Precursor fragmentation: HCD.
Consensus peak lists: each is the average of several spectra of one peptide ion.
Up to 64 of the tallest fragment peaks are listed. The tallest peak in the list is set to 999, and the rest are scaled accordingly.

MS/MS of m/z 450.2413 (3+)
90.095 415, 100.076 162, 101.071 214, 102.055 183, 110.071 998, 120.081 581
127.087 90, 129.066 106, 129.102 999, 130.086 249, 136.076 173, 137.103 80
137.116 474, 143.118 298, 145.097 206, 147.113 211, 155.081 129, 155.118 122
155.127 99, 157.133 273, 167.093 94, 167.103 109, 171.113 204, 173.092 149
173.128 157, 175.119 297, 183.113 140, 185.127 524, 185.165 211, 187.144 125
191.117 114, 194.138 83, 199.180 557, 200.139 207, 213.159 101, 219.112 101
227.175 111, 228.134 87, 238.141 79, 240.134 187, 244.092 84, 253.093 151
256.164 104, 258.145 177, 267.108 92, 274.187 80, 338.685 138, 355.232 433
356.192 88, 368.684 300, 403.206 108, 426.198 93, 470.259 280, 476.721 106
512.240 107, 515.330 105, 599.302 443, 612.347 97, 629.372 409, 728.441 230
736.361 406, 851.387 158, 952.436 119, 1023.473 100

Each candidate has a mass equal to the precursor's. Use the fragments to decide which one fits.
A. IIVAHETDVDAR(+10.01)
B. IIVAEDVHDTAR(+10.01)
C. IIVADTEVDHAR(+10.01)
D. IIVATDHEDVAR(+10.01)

IIVATDHEDVAR(+10.01), listed as D. Ion types: b and y; matched: 8 for A, 7 for B, 9 for C and 14 for D.

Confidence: 99%
Peaks accounted for:
- 102.055: immonium E
- 110.071: immonium H
- 185.127: y1
- 199.180: a2
- 227.175: b2
- 256.164: y2
- 355.232: y3
- 368.684: y6^2+
- 426.198: y7^2+
- 470.259: y4
- 476.721: y8^2+
- 512.240: y9^2+
- 599.302: y5
- 736.361: y6
- 851.387: y7
- 952.436: y8
- 1023.473: y9